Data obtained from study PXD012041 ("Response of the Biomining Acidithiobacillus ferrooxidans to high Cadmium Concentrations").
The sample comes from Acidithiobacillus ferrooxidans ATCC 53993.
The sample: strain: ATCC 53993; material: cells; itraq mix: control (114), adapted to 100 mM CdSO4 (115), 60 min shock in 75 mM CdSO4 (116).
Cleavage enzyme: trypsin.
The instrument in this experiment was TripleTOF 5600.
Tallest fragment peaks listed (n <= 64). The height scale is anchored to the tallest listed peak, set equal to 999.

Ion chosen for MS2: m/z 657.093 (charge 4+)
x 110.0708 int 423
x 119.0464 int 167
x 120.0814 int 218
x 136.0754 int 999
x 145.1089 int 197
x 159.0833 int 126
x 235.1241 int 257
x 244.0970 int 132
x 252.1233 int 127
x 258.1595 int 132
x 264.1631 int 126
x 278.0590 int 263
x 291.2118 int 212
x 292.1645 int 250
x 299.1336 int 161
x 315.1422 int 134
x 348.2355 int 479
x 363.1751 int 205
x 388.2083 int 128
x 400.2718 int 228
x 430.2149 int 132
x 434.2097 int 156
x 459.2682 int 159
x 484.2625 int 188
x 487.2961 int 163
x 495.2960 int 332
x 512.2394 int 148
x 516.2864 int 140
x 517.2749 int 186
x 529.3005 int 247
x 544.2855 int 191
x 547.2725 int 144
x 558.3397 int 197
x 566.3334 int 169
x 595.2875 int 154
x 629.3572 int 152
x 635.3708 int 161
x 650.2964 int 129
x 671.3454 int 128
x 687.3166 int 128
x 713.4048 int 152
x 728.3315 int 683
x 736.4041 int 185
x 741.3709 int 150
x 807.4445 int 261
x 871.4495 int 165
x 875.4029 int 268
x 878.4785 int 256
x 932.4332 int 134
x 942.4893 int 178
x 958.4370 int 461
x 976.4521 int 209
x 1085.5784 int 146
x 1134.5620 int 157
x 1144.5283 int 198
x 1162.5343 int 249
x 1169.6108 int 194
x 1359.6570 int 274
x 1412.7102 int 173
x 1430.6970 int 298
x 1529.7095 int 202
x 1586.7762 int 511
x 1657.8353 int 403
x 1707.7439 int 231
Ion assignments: b3 at 400.2718; b4 at 529.3005; b12 at 1359.6570; b13 at 1430.6970; b15 at 1586.7762; b16 at 1657.8353; b12-H2O++ at 671.3454; b13-H2O at 1412.7102; cleaved tag at 145.1089
Top hit: [iTRAQ4plex]-LAAEGGATRDWSAVGALAAQDAGLLP, 60%
Precursor neutral mass: 2624.343 Da